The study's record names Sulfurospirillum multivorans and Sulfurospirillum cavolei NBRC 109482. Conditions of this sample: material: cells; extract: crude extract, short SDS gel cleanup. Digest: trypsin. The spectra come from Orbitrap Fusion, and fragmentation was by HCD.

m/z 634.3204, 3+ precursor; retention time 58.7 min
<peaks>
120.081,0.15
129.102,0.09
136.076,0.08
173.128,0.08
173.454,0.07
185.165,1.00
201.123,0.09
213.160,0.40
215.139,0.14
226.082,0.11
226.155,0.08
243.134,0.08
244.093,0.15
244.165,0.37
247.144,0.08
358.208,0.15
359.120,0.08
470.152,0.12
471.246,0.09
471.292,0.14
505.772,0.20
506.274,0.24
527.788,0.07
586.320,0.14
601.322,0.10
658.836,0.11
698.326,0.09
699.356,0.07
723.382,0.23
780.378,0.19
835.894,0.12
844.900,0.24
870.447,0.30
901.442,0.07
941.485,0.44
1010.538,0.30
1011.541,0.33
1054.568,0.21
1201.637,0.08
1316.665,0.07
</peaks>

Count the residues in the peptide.
16 residues long.

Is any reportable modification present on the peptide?
None to report.

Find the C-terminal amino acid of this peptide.
That is lysine (K).

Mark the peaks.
{"y2 +PK": 244.165, "y3 +N": 358.208, "y4 +I": 471.292, "y5 +D": 586.320, "y6 +H": 723.382, "y7 +F": 870.447, "y8 +A": 941.485, "y8++": 471.246, "y9 +L": 1054.568, "y9++": 527.788, "y10 +F": 1201.637, "y10++": 601.322, "y11 +D": 1316.665, "y11++": 658.836, "y13++ +NE": 780.378, "y14++ +E": 844.900, "y15++ +L": 901.442, "b2 +VL": 213.160, "y1-H2O": 129.102, "y2-H2O": 226.155, "y14-H2O++": 835.894, "a2": 185.165, "internal LE-CO": 215.139, "internal EN-H2O": 226.082, "internal LE": 243.134, "internal EN": 244.093, "internal NED": 359.120, "immonium F": 120.081}

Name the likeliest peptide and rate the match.
1) VLENEDFLAFHDINPK (99%)

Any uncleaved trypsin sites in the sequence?
No missed cleavages.

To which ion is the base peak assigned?
The ion a2 gives the peak at m/z 185.165; it corresponds to the first 2 residues (VL), charge 1+, minus CO.

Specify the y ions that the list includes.
y2, y3, y4, y5, y6, y7, y8, y9, y10, y11, y13, y14 and y15.

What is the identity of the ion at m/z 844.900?
The ion y14++ gives the peak at m/z 844.900; it corresponds to the last 14 residues (ENEDFLAFHDINPK), charge 2+.